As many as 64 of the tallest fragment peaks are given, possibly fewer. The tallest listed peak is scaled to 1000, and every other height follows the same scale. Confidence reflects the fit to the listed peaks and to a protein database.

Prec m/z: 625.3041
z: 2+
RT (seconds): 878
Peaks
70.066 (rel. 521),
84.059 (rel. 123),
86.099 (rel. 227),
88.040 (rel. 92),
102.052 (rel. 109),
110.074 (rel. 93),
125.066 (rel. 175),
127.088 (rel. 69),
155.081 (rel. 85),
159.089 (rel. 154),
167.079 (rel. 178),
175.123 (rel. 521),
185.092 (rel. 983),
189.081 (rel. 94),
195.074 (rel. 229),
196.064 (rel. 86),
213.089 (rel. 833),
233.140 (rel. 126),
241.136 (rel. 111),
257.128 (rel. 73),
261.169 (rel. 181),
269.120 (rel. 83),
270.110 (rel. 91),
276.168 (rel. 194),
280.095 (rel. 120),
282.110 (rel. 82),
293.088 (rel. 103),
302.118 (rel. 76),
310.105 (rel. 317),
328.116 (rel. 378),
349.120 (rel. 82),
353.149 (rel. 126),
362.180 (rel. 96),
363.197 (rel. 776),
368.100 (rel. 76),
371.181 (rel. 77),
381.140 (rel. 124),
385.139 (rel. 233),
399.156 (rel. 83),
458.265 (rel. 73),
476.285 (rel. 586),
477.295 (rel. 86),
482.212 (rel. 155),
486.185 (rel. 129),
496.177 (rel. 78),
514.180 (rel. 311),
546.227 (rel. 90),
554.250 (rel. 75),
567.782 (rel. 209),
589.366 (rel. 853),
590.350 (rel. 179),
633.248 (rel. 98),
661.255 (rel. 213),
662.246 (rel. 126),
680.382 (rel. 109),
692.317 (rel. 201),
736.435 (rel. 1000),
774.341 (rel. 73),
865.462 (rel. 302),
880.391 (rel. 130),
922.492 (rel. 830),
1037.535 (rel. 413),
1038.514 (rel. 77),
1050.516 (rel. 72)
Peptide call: DPDGEFIISTR 99%
Modifications: none
Precursor mass error: -4.0 ppm
Matched intensity: 75%
Bond coverage: 10 of 10
Organism: Apis mellifera
Residues whose order the peaks leave open: none
Interpreted peaks:
175.123: y1
276.168: y2
363.197: y3
476.285: y4
589.366: y5
736.435: y6
865.462: y7
922.492: y8
1037.535: y9
567.782: y10++
213.089: b2
328.116: b3
385.139: b4
514.180: b5
661.255: b6
774.341: b7
458.265: y4-H2O
195.074: b2-H2O
310.105: b3-H2O
496.177: b5-H2O
88.040: a1
185.092: a2
486.185: a5
633.248: a6
270.110: internal-PDG
399.156: internal-PDGE
546.227: internal-PDGEF
70.066: P immonium
86.099: L/I immonium
102.052: E immonium
477.295: y4 iso1

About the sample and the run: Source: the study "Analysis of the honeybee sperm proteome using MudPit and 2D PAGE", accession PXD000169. The sample was taken from Apis mellifera. The protein sample was treated with trypsin for digestion.